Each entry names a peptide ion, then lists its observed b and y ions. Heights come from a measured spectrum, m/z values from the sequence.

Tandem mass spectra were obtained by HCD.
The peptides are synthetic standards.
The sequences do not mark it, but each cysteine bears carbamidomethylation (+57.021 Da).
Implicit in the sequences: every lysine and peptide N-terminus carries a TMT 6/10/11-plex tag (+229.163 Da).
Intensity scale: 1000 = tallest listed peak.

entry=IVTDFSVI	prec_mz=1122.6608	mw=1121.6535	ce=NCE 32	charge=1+
[343.254:400] <b1> | [442.323:380] <b2> | [543.370:120] <b3> | [658.397:1000] <b4> | [805.466:430] <b5>
[892.498:660] <b6> | [991.566:330] <b7>

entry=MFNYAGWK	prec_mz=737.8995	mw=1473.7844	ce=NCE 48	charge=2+
[361.211:1000] <b1> | [376.276:520] <y1> | [508.279:360] <b2> | [562.355:140] <y2> | [619.377:220] <y3>
[622.322:570] <b3> | [690.414:130] <y4> | [785.385:160] <b4> | [853.477:40] <y5> | [856.422:70] <b5>
[913.444:50] <b6> | [967.520:30] <y6> | [1114.588:10] <y7>

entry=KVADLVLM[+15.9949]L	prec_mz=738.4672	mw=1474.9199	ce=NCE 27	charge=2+
[279.137:290] <y2> | [392.221:226] <y3> | [436.784:290] <b4^2> | [493.326:129] <b5^2> | [542.860:548] <b6^2>
[599.402:936] <b7^2> | [672.920:1000] <b8^2> | [872.561:65] <b4> | [985.645:65] <b5> | [1084.713:226] <b6>
[1197.797:161] <b7>

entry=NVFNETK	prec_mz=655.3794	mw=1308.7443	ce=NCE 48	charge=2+
[344.213:1000] <b1> | [376.276:210] <y1> | [443.282:340] <b2> | [477.323:170] <y2> | [590.350:120] <b3>
[606.366:60] <y3> | [704.393:100] <b4> | [720.409:70] <y4> | [833.435:40] <b5> | [867.477:40] <y5>
[966.546:10] <y6>